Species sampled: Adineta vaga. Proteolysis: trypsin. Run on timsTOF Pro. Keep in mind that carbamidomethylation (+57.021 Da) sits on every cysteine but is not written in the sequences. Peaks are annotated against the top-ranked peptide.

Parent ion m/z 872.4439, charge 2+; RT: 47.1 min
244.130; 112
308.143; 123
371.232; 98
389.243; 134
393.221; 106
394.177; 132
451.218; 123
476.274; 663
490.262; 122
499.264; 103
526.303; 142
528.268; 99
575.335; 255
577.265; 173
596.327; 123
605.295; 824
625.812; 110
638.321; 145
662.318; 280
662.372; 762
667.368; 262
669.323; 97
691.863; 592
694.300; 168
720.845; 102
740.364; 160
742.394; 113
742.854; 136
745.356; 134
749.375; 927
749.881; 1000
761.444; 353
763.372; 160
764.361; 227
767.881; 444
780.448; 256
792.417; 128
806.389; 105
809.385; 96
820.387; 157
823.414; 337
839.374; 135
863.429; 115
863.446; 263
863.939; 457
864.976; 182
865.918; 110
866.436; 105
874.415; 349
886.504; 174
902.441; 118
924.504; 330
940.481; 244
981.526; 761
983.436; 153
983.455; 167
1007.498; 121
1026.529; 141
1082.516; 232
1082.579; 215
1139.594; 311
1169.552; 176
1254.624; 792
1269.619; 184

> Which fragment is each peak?
y3 389.24
y4 476.27
y5 575.34
y6 662.37
y7 761.44
y8 924.50
y9 981.53
y10 1082.58
y11 1139.59
y12 1254.62
y13 2+ 691.86
y14 2+ 749.38
b4 490.26
b5 605.30
b6 662.32
b7 763.37
b8 820.39
b9 983.46
b10 1082.52
b11 1169.55
b14 2+ 742.85
y3-H2O 371.23
y14-H2O 2+ 740.36
b7-H2O 745.36
b12-H2O 2+ 625.81
b13-H2O 2+ 669.32
prec-H2O 2+ 863.45
prec-NH3 2+ 863.94
DK internal 244.13
y14 2+ 13C 749.88

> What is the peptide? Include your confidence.
VFDKDGTGYVSVSELK (confidence 0.99)